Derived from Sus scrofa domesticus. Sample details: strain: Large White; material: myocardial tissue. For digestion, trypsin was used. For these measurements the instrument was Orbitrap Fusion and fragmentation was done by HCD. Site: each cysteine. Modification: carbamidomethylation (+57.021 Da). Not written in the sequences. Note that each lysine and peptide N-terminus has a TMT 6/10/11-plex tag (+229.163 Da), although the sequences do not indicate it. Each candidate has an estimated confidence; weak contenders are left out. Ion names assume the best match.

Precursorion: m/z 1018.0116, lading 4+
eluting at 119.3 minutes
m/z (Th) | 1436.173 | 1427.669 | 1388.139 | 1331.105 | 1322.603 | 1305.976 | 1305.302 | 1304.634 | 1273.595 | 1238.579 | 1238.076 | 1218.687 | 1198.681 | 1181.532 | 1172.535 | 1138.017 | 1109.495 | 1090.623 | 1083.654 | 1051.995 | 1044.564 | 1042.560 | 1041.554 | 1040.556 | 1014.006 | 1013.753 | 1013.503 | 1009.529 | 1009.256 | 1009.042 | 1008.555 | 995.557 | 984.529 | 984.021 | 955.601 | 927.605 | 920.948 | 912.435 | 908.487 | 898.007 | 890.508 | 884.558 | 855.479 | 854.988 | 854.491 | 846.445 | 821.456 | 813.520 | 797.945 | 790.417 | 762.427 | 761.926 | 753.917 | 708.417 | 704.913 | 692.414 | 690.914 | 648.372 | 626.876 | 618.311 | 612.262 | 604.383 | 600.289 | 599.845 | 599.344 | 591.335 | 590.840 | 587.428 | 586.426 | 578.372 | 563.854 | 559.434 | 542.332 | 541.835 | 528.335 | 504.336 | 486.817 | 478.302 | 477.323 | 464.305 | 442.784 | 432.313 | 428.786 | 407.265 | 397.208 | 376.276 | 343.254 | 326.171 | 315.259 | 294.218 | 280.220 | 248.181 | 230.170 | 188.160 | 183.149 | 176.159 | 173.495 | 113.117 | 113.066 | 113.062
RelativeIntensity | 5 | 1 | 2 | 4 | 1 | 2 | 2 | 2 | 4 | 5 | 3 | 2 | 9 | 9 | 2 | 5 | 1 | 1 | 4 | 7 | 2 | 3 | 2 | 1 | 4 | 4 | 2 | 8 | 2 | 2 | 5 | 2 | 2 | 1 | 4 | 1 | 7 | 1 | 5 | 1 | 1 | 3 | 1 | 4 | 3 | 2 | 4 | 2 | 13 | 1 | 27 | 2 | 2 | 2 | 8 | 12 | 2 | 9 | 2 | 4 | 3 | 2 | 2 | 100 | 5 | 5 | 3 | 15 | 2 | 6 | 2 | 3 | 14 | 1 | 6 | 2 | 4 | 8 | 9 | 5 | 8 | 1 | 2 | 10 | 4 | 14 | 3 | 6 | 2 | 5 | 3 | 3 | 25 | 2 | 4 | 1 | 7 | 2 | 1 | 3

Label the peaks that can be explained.
376.276  y1 +K
477.323  y2 +T
578.372  y3 +T
692.414  y4 +N
821.456  y5 +E
908.487  y6 +S
1009.529  y7 +T
920.948  y14++
1051.995  y16++ +FD
1138.017  y18++ +GD
1181.532  y19++ +S
1238.076  y20++ +L
1273.595  y21++ +A
1331.105  y22++ +D
1436.173  y24++ +PI
587.428  b1 +K
294.218  b1++
813.520  b3 +PE
407.265  b3++
884.558  b4 +A
442.784  b4++
955.601  b5 +A
478.302  b5++
1083.654  b6 +Q
542.332  b6++
1198.681  b7 +D
599.845  b7++
648.372  b8++ +P
704.913  b9++ +I
762.427  b10++ +D
797.945  b11++ +A
854.491  b12++ +L
898.007  b13++ +S
984.021  b15++ +GD
912.435  y14-NH3++
1172.535  y19-H2O++
1322.603  y22-NH3++
1427.669  y24-NH3++
590.840  b7-H2O++
591.335  b7-NH3++
753.917  b10-NH3++
559.434  a1
927.605  a5
1013.503  precursor-H2O++++
1013.753  precursor-NH3++++
326.171  internal-DPI
397.208  internal-PIDA
612.262  internal-PEAAQD
230.170  intact tag
854.988  b12++ isotope
984.529  b15++ isotope
1014.006  precursor-NH3++++ isotope
1238.579  y20++ isotope

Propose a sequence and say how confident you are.
KPEAAQDPIDALSGDFDRCPSTTETSENTTK
Est. probability: 0.99

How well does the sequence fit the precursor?
-0.7 ppm, based on a calculated m/z of 1018.0123.

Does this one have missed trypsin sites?
1: after R18.